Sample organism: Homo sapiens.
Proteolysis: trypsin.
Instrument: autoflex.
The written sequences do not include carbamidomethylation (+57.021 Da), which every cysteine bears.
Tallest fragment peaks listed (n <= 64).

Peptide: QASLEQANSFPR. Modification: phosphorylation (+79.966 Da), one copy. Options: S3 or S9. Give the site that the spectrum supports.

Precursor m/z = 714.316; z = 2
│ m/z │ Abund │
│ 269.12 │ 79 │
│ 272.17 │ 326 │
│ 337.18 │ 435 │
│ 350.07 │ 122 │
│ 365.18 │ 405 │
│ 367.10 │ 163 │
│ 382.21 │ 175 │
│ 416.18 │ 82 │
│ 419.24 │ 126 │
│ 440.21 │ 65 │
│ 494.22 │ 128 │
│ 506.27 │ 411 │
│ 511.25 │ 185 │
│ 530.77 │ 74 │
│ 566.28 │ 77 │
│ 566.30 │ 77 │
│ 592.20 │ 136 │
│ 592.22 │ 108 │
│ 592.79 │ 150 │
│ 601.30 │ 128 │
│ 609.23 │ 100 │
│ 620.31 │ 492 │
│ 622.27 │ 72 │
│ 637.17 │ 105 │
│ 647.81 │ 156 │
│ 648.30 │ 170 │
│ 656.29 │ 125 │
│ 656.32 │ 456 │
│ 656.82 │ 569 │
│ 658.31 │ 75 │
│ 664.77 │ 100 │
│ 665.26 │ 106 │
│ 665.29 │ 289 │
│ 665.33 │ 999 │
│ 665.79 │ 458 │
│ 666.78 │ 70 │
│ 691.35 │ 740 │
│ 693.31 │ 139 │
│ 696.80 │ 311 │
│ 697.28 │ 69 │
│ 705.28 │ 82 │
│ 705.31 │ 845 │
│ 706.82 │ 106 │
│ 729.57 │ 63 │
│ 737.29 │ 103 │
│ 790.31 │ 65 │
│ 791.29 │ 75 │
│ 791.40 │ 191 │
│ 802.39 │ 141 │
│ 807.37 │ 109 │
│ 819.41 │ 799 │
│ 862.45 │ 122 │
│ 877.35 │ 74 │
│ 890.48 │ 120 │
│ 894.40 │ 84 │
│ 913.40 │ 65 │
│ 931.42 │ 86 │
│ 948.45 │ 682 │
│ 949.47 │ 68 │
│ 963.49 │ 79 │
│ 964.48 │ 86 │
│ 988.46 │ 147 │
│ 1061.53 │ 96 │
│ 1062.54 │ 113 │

With the modification on S3 there is a fit to y6 at 691.35, y7 at 819.41 and y8 at 948.45; with it on S9 there is not. The residue carrying it is S3: QAS[Phospho]LEQANSFPR.

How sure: secure
Peak identities: 665.33: p-H3PO4^2, 705.31: p-H2O^2, 819.41: y7, 691.35: y6, 948.45: y8, 620.31: y5, 506.27: y4, 272.17: y2, 511.25: b5-H3PO4, 382.21: b4-H3PO4, 367.10: b3, 802.39: y7-NH3, 592.20: b5-NH3, 601.30: y11-H3PO4^2, 419.24: y3, 350.07: b3-NH3, 1062.54: y9 isotope, 737.29: b6, 609.23: b5, 1061.53: y9, 931.42: y8-NH3, 269.12: b3-H3PO4, 791.29: b7-NH3, 790.31: b7-H2O